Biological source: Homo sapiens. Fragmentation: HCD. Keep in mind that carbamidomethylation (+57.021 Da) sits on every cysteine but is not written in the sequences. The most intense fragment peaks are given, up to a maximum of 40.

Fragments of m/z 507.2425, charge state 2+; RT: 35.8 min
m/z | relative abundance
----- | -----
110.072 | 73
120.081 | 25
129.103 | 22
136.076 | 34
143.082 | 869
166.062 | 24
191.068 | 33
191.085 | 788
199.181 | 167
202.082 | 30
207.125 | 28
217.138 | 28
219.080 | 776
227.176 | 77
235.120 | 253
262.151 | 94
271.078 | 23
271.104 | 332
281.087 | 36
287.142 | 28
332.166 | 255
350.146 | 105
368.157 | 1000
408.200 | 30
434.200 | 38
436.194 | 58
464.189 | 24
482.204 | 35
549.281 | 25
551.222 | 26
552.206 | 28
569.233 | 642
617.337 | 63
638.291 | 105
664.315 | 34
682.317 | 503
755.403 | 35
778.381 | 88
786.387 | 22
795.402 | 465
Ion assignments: y2 +HD (271.10) | y3 +P (368.16) | y4 +N (482.20) | y5 +S (569.23) | y6 +L (682.32) | y7 +L (795.40) | b2 +SM (219.08) | b3 +L (332.17) | y3-H2O (350.15) | y4-H2O (464.19) | y5-H2O (551.22) | y5-NH3 (552.21) | y7-NH3 (778.38) | a2 (191.09) | int. LL-CO (199.18) | int. SN (202.08) | int. PH-CO (207.13) | int. LL (227.18) | int. PH (235.12) | int. SNPH (436.19) | imm H (110.07)
Best hit: SMLLSNPHD
Confidence: near certain
Source protein: Protein DDI1 homolog 1 (DDI1, Q8WTU0)